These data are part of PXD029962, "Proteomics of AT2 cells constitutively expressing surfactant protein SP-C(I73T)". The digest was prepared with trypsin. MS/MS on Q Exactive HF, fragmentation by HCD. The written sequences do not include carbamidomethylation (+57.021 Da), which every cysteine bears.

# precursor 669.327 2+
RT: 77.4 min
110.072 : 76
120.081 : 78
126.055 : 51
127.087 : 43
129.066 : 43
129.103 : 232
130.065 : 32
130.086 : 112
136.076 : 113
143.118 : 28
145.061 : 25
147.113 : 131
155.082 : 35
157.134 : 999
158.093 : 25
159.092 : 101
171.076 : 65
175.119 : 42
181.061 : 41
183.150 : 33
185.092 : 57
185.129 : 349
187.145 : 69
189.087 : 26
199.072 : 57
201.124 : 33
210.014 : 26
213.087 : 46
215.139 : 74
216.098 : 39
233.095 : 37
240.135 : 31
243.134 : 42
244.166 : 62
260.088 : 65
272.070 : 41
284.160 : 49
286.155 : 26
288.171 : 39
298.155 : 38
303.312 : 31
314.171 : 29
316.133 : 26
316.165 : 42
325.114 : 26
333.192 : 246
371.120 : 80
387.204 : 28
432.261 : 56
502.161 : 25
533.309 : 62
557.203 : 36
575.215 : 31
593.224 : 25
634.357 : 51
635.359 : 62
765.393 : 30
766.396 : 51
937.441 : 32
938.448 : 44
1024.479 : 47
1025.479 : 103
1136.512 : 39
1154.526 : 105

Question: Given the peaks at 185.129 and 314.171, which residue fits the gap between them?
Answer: A residue mass of 129.043, that of glutamate (E), matches the observed gap of 129.042.

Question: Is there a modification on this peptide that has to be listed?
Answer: None to report.

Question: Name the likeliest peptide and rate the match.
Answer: ALESGDMTTVWK (0.99)

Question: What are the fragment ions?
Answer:
mz,ion
129.103,y1-H2O
130.086,y1-NH3
145.061,int SG
147.113,y1
157.134,a2
159.092,immonium W
185.129,b2
201.124,int TV
215.139,int LE-CO
233.095,int MT
243.134,int LE
260.088,int SGD
286.155,int VW
314.171,b3
316.165,y2-NH3
333.192,y2
387.204,int TVW
432.261,y3
533.309,y4
634.357,y5
765.393,y6
937.441,y8
1024.479,y9

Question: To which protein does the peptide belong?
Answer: Ras GTPase-activating-like protein IQGAP1 (Iqgap1, Q9JKF1), residues 466 to 477.

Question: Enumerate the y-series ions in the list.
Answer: y1, y2, y3, y4, y5, y6, y8 and y9.